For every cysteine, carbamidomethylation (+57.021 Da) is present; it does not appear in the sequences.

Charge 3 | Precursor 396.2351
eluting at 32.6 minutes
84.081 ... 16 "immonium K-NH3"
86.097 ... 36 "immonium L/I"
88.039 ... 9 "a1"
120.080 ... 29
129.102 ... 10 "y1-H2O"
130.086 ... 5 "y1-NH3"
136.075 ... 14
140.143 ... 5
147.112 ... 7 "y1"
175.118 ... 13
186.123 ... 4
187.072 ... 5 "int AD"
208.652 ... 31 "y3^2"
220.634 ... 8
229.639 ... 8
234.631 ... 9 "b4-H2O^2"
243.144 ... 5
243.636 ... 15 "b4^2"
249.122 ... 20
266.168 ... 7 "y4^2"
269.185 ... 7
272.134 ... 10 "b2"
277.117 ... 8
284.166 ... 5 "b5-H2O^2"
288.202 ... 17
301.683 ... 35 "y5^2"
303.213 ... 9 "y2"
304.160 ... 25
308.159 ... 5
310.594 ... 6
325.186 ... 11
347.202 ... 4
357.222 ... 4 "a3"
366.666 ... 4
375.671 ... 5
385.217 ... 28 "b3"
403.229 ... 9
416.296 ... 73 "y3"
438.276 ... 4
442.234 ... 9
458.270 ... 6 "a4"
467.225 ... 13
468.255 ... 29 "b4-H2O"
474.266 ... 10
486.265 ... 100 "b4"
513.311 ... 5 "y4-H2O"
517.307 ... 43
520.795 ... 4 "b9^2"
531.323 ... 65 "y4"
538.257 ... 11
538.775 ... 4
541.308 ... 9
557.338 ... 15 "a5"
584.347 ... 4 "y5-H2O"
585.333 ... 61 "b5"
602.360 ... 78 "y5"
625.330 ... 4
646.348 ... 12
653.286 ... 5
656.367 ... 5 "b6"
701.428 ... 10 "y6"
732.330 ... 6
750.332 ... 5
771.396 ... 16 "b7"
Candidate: (fo)-SRLTVADIRK, weak, 50%; or S(fo)RLTVADIRK, very weak, 35%
Too few site-determining ions to place the modification firmly.
Protein: Glucose-6-phosphate 1-dehydrogenase (G6PD, P11413)

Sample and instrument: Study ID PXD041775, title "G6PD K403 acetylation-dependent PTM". organism=Homo sapiens. Enzyme: trypsin. These are HCD spectra acquired on Q Exactive.